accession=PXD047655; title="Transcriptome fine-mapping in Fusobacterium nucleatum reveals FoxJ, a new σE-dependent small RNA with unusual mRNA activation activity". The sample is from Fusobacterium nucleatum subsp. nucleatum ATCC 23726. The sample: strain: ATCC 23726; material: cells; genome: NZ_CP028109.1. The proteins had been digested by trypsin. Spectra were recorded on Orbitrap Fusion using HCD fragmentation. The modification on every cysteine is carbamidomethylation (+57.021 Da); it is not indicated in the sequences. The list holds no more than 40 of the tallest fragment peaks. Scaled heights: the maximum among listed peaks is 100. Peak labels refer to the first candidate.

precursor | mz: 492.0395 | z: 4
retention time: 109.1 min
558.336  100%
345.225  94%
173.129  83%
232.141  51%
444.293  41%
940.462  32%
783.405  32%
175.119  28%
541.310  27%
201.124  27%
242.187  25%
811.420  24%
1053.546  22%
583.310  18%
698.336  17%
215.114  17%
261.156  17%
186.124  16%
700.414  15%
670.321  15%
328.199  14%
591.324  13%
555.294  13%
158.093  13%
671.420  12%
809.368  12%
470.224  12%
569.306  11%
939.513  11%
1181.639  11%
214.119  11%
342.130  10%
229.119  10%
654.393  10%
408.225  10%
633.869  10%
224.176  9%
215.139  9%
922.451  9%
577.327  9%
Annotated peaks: 175.119 -> y1+; 232.141 -> y2+; 345.225 -> y3+; 444.293 -> y4+; 558.336 -> y5+; 671.420 -> y6+; 242.187 -> b2+; 583.310 -> b5+; 939.513 -> b8+; 1181.639 -> b10+; 591.324 -> b10++; 158.093 -> y1-NH3+; 215.114 -> y2-NH3+; 328.199 -> y3-NH3+; 541.310 -> y5-NH3+; 654.393 -> y6-NH3+; 224.176 -> b2-H2O+; 186.124 -> internal-NV-CO; 201.124 -> internal-LD-CO; 214.119 -> internal-NV; 229.119 -> internal-LD; 342.130 -> internal-PED; 470.224 -> internal-PEDK; 698.336 -> internal-PEDKLD
Interpretation: KLPEDKLDIEIINVLGR
Certainty: strong
Runners-up: KLPEDKLDIELINVLGR [very weak]
These differ only by I and L, which have the same mass.
Formula: C88H153N23O27
Precursor mass error: -0.9 ppm
Cleavages seen: 10 of 16
Taxon: Fusobacterium nucleatum
Order not shown by the fragments: K1-L2, P3-D5, K6-D8, I9-E10